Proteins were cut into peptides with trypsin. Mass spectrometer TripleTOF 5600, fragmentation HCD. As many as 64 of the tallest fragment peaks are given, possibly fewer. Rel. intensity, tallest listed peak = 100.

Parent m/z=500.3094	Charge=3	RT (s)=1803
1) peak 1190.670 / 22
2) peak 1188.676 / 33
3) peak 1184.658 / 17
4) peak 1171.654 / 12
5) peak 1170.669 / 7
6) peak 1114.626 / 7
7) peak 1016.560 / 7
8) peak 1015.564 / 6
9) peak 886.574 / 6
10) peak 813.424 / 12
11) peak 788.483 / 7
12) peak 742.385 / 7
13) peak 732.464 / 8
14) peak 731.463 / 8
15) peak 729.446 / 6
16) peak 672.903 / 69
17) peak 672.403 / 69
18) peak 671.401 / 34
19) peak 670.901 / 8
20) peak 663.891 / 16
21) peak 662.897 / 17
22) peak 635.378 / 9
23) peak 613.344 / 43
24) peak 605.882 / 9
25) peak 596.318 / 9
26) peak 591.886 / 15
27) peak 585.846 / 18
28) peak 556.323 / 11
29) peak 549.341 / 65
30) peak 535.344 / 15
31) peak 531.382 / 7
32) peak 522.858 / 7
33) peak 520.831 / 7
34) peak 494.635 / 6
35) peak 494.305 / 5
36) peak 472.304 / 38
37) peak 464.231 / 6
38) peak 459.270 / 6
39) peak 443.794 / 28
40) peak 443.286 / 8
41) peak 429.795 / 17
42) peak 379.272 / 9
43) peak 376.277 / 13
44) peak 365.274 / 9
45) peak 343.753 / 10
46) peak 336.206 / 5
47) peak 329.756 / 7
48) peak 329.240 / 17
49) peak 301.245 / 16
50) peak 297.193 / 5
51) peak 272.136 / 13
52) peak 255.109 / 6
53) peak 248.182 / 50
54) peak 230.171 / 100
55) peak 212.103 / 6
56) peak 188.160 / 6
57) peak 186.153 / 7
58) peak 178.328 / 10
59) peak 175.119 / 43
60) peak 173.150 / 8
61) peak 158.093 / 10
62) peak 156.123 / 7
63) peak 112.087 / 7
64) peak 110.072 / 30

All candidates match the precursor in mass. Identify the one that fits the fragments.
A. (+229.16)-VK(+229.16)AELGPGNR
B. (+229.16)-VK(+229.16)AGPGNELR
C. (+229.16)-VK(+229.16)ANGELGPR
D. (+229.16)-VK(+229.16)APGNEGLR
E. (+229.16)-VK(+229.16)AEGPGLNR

E, i.e. (+229.16)-VK(+229.16)AEGPGLNR. For the b and y ions, the match counts are 13 for A, 9 for B, 9 for C, 9 for D and 16 for E.

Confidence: secure
Fragment ions: 112.087 is immonium R-NH3, 158.093 is y1-NH3, 175.119 is y1, 212.103 is GPG internal, 230.171 is intact tag, 272.136 is y2-NH3, 301.245 is a1, 329.240 is b1, 343.753 is b2^2+, 379.272 is b3^2+, 443.794 is b4^2+, 459.270 is y4, 472.304 is b5^2+, 494.305 is precursor-H2O^3+, 494.635 is precursor-NH3^3+, 520.831 is b6^2+, 549.341 is b7^2+, 556.323 is y5, 585.846 is y9^2+, 596.318 is y6-NH3, 605.882 is b8^2+, 613.344 is y6, 742.385 is y7, 813.424 is y8, 886.574 is b4